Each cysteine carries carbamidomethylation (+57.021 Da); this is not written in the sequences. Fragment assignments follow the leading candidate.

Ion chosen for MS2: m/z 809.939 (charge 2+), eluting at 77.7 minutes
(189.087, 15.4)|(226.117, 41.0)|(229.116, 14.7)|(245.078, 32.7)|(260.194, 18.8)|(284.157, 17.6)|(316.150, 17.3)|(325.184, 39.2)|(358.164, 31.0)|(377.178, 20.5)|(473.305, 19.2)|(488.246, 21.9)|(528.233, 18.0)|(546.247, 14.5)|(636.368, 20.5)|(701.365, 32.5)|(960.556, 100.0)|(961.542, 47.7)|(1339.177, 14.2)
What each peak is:
260.194: y2 +LK
473.305: y4 +NV
636.368: y5 +Y
960.556: y8 +PQV
189.087: b2 +TS
546.247: b5 +LDE
284.157: b3-H2O
528.233: b5-H2O
226.117: internal PQ
229.116: internal LD
245.078: internal DE
316.150: internal SLD
325.184: internal PQV
488.246: internal PQVY
701.365: internal PQVYNV
Best candidate: TSLDELPQVYNVLK 0.90
Modifications: none; Elemental formula: C73H119N17O24; Theoretical neutral mass: 1617.8614 Da; Intensity explained: 79%; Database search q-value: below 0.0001; Source protein: Cps2E (cps2E, Q9ZII5); Residues: 357-370; Measured neutral mass: 1617.863 Da

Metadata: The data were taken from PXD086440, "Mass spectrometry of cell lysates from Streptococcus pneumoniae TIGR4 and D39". The study covers Streptococcus pneumoniae TIGR4 and Streptococcus pneumoniae D39. Cell lysates of Streptococcus pneumoniae strains TIGR4, a TIGR4 prp deletion mutant and D39 were fractionated by size-exclusion chromatography to identify an unknown protease. Protein bands from SDS-PAGE of the collected fractions were excised and identified by LC-MS/MS. Filtered lysates separated on Superdex 75 SEC; fractions 4-5 concentrated (10 kDa cutoff), run on 12% SDS-PAGE, Coomassie-stained bands excised and trypsin-digested; LC-MS/MS on Q Exactive HF. Sample details: strain: D39; genotype: wild type; material: cell lysate; extract: size-exclusion fractions 4-5, >10 kDa, SDS-PAGE band. Cleavage enzyme: trypsin. MS used: Q Exactive HF.